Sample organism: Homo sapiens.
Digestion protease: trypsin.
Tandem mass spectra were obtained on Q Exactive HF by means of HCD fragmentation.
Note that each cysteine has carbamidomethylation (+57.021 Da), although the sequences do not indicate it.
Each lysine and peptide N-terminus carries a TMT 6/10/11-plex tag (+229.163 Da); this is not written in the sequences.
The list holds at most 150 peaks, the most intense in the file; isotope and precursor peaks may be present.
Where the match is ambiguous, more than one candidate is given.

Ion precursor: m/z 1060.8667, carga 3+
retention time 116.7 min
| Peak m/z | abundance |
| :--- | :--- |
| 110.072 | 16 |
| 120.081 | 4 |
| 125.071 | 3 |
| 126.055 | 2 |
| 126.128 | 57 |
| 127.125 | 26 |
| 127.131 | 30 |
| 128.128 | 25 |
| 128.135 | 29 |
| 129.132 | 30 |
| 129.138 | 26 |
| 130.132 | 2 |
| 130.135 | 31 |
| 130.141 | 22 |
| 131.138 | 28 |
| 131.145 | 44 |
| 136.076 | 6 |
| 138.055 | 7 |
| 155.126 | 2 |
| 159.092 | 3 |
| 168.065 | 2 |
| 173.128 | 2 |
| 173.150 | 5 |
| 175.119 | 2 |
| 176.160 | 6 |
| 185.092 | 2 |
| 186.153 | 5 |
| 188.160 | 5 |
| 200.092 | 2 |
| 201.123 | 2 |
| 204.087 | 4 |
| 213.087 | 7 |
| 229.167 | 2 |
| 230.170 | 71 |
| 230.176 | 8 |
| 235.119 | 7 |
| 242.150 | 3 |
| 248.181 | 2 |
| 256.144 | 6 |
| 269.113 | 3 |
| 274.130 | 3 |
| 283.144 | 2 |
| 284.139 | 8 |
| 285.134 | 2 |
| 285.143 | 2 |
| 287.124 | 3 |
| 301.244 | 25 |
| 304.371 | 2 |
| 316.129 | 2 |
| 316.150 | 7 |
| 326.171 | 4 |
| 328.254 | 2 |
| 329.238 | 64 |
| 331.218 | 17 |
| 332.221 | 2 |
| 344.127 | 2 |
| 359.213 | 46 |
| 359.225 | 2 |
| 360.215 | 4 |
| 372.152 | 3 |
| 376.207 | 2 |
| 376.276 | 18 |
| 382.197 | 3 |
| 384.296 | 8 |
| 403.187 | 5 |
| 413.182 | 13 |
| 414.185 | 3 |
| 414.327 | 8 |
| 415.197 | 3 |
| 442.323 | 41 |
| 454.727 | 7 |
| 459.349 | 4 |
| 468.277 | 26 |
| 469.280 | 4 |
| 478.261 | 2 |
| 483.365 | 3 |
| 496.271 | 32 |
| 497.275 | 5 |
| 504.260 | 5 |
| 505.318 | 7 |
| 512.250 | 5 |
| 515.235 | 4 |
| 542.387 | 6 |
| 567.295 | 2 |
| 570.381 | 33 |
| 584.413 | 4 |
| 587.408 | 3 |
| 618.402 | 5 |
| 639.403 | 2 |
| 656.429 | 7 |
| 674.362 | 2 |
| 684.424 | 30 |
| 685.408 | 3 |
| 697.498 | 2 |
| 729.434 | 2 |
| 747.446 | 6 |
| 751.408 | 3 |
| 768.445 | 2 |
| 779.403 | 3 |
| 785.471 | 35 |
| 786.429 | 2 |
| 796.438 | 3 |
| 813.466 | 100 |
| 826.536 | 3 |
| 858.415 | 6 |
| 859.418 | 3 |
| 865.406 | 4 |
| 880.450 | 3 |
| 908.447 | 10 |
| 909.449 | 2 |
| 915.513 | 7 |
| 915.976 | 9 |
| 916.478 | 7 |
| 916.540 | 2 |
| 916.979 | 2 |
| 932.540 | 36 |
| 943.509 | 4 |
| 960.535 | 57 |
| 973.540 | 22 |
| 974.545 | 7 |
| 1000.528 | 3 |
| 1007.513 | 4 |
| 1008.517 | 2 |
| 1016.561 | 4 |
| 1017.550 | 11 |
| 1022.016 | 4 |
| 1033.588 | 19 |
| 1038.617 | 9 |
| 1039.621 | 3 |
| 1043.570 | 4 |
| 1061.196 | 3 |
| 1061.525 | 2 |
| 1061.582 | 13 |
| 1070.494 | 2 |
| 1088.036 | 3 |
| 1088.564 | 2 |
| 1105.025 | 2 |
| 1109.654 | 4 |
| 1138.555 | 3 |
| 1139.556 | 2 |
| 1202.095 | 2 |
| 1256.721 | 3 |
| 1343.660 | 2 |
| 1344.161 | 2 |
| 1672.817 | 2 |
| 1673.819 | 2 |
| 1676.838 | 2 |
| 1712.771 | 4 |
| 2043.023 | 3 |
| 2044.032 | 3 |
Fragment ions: 376.28: y1+ +K | 505.32: y2+ +E | 618.40: y3+ +I | 747.45: y4+ +E | 973.54: y6+ +PE | 1088.56: y7+ +D | 915.98: y12++ | 2043.02: y14+ +PD | 1022.02: y14++ | 359.21: b1+ +E | 496.27: b2+ +H | 779.40: b4+ +PW | 908.45: b5+ +E | 454.73: b5++ | 1007.51: b6+ +V | 504.26: b6++ | 1138.56: b7+ +M | 729.43: y4-H2O+ | 478.26: b2-H2O+ | 331.22: a1+ | 468.28: a2+ | 751.41: a4+ | 880.45: a5+ | 326.17: internal-PDL | 344.13: internal-MPD | 413.18: internal-PWE | 415.20: internal-WEV | 512.25: internal-PWEV | 110.07: imm. H | 120.08: imm. F | 136.08: imm. Y | 159.09: imm. W | 230.17: cleaved tag | 126.13: reporter | 127.13: reporter | 127.13: reporter | 128.13: reporter | 128.14: reporter | 129.13: reporter | 129.14: reporter | 130.13: reporter | 130.14: reporter | 130.14: reporter | 131.14: reporter | 131.15: reporter | 332.22: a1+ M+1 | 360.22: b1+ M+1 | 414.19: internal-PWE M+1 | 469.28: a2+ M+1 | 497.28: b2+ M+1 | 909.45: b5+ M+1 | 916.48: y12++ M+1 | 916.98: y12++ M+2 | 974.55: y6+ M+1 | 1008.52: b6+ M+1 | 1139.56: b7+ M+1 | 2044.03: y14+ M+1
Leading candidate: EHPWEVMPDLYFYRDPEEIEK - very strong
Modified residues: only the fixed ones
Theoretical neutral mass: 3179.5680 Da
Precursor mass error: +3.2 ppm
Cleavages seen: 13 of 20
Observed mass: 3179.578 Da
Order not fixed by the main ion series: P3-W4, P8-D9, L10-R14, P16-E17